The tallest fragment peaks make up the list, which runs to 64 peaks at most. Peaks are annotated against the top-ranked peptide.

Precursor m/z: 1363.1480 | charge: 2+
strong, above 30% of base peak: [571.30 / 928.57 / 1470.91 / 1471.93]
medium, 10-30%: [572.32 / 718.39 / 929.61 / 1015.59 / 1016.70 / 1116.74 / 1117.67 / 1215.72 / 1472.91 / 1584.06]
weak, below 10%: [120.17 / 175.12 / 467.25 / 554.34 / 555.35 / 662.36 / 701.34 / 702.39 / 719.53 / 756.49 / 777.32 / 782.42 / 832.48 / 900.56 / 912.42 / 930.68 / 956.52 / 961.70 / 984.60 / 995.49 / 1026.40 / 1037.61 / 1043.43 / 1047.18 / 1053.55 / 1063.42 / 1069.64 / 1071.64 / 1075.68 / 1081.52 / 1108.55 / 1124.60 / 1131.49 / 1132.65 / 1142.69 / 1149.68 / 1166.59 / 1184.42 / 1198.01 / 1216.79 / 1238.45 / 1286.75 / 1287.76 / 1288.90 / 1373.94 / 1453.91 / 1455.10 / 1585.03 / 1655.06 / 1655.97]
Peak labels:
mz,ion
175.12,y1
571.30,y5
718.39,y6
928.57,y8
1015.59,y9
1116.74,y10
1215.72,y11
1286.75,y12
1373.94,y13
1470.91,y14
1584.06,y15
1655.06,y16
467.25,b4
554.34,b5
756.49,b7
956.52,b9
1071.64,b10
1142.69,b11
701.34,y6-NH3
1453.91,y14-NH3
1053.55,b10-H2O
1124.60,b11-H2O
1043.43,a10
572.32,y5 iso1
719.53,y6 iso1
929.61,y8 iso1
1016.70,y9 iso1
1117.67,y10 iso1
1216.79,y11 iso1
1287.76,y12 iso1
1455.10,y14-NH3 iso1
1471.93,y14 iso1
1585.03,y15 iso1
1655.97,y16 iso1
Suggested sequence: FFGDSSDAEDALPSAVTSPLFPQGNR (prob. 0.99)
Molecular formula: C120H177N31O42
Calculated mass: 2724.2667 Da
Explained intensity: 72%
Backbone bonds with an ion: 16 of 25
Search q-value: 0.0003
Taxon: Toxoplasma gondii
Observed mass: 2724.281 Da
Residues the ladder does not order: F1-D4, S6-D7, A8-E9, P19-L20, P22-N25

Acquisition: The origin of the sample is Toxoplasma gondii. Proteins were proteolysed with trypsin. Measurements were performed with Orbitrap Eclipse as the instrument. Fragment tolerance: 0.5 m/z.